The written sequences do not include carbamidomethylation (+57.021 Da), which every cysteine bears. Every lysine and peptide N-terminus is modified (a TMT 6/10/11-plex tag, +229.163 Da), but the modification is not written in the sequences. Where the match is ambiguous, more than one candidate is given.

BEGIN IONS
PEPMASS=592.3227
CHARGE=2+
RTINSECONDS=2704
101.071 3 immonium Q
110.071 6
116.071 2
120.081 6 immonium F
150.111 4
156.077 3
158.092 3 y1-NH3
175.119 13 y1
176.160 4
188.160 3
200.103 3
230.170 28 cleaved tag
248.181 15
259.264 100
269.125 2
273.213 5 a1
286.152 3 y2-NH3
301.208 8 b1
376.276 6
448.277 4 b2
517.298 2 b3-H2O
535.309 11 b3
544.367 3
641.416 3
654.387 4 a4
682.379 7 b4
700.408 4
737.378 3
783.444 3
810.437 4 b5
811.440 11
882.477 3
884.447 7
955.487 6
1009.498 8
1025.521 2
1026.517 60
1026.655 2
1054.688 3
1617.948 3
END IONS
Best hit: AFSFQAQR (prob. 0.99)
PTMs: only the fixed ones; Chemical formula: C51[13C]4H83N14[15N]O14; Calculated monoisotopic mass: 1182.6348 Da; Matched intensity: 27%; Backbone bonds with an ion: 6 of 7; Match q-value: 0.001; Observed mass: 1182.631 Da; Residues whose order the peaks leave open: A6-Q7

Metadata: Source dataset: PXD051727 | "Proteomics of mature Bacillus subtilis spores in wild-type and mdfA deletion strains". The sample comes from Bacillus subtilis PY79. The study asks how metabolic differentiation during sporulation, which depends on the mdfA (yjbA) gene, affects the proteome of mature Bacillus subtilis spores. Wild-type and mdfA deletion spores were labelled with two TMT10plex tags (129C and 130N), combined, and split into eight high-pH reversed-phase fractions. The sample: strain: PY79; material: mature spores; extract: high pH reversed-phase peptide fraction; fraction: 7. Protein cleavage by trypsin. Run on Orbitrap Fusion.